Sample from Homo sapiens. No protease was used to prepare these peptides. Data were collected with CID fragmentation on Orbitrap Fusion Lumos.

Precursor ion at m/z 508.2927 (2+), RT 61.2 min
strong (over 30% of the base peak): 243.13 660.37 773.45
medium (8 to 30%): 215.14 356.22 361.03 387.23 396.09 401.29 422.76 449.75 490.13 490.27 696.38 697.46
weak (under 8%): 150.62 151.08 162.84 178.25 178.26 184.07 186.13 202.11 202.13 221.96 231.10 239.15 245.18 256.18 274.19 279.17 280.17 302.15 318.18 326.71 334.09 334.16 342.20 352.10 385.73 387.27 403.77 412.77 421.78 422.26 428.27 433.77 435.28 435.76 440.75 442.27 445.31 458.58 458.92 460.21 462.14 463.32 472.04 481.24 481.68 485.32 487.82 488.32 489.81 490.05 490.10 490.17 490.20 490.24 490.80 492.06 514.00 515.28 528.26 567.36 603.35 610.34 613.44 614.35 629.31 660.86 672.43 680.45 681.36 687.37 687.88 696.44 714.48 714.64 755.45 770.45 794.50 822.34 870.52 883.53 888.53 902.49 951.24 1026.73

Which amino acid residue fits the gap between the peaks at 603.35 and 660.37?
The gap comes to 57.02. The residue that fits is glycine (G), residue mass 57.02.

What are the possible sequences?
IEIGDTIRV (almost certain, 99%)

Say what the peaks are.
- 274.19: y(2)
- 387.27: y(3)
- 488.32: y(4)
- 603.35: y(5)
- 660.37: y(6)
- 773.45: y(7)
- 387.23: y(7)(2+)
- 902.49: y(8)
- 243.13: b(2)
- 356.22: b(3)
- 528.26: b(5)
- 629.31: b(6)
- 449.75: b(8)(2+)
- 256.18: y(2)-H2O
- 755.45: y(7)-H2O
- 440.75: b(8)-H2O(2+)
- 215.14: a(2)
Apparently also in the isolation window: TAQTLVRIL/2 at m/z 507.82, with y(2) 245.18, y(3) 401.29, b(5) 515.28, y(5) 613.44, b(6) 614.35, y(6) 714.48, b(7) 770.45, b(8) 883.53